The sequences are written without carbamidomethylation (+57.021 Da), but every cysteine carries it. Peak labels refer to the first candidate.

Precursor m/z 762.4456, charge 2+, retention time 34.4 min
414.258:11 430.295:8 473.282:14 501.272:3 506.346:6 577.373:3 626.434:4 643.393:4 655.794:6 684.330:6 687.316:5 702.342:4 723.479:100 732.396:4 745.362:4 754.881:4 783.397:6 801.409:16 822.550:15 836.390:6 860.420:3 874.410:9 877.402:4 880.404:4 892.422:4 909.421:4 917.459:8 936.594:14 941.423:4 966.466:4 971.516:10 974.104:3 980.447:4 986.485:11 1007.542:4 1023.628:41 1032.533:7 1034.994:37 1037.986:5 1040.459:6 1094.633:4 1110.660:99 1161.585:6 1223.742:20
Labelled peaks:
m/z 626.434: y6
m/z 723.479: y7
m/z 822.550: y8
m/z 936.594: y9
m/z 1023.628: y10
m/z 1110.660: y11
m/z 1223.742: y12
m/z 501.272: b6
m/z 702.342: b8
m/z 801.409: b9
m/z 684.330: b8-H2O
m/z 783.397: b9-H2O
m/z 577.373: PPVVLA internal
Likeliest peptide: AASALSSNVPPVVLAK, secure
Mods: none | Elemental formula: C68H118N18O21 | Calculated monoisotopic mass: 1522.8719 Da | Precursor error: +3.1 ppm | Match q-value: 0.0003 | Neutral mass: 1522.877 Da

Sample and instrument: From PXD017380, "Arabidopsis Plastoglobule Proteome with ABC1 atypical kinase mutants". Organism(s): Arabidopsis thaliana. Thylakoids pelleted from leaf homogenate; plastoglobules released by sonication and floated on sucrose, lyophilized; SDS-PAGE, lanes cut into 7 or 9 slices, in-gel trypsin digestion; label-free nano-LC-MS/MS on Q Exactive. The sample: strain: Col-0; time: 2.5 weeks growth; medium: soil, 16 hour photoperiod. Peptides were generated by digestion with trypsin. Recorded on Q Exactive.